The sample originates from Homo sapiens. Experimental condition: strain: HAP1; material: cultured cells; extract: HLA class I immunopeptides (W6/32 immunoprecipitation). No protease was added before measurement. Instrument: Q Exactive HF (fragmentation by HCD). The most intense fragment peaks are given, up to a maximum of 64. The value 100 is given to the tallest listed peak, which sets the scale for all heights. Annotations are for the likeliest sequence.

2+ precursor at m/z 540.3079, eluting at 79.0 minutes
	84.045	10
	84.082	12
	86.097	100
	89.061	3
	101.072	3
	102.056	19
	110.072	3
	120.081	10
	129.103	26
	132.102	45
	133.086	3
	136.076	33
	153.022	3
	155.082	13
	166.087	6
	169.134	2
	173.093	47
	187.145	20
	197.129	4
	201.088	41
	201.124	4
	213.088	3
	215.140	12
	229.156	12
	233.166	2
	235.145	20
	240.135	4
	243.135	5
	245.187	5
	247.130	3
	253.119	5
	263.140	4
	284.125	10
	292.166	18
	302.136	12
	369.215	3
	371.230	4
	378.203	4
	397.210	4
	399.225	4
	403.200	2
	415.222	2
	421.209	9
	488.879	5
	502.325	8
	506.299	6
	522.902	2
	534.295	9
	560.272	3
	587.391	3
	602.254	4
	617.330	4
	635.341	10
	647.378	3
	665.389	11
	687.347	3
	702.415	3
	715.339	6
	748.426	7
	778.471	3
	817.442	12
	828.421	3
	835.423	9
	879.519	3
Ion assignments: 86.10 = Imm-L/I, 173.09 = a2, 132.10 = y1, 201.09 = b2, 136.08 = Imm-Y, 187.15 = int(TL-CO), 102.06 = Imm-E, 292.17 = int(YK), 84.08 = Imm-K-NH3, 215.14 = int(TL), 302.14 = b3, 665.39 = y5, 284.13 = b3-H2O, 84.05 = Imm-E-H2O, 534.30 = int(LYKE), 835.42 = b7, 421.21 = int(YKE), 502.33 = y4, 506.30 = int(TLYK), 245.19 = y2, 243.14 = int(EI), 197.13 = int(TL-H2O), 371.23 = int(KEI), 378.20 = int(TLY), 397.21 = b4-H2O, 647.38 = y5-H2O, 879.52 = y7, 560.27 = b5-H2O, 778.47 = y6, 403.20 = int(YKE-H2O), 415.22 = b4
Peptide matches:
1) AETLYKEIL: 95%
PTMs: none | Formula: C50H82N10O16 | Error: +9.5 ppm | Intensity explained: 70% | Bonds covered: 6 of 8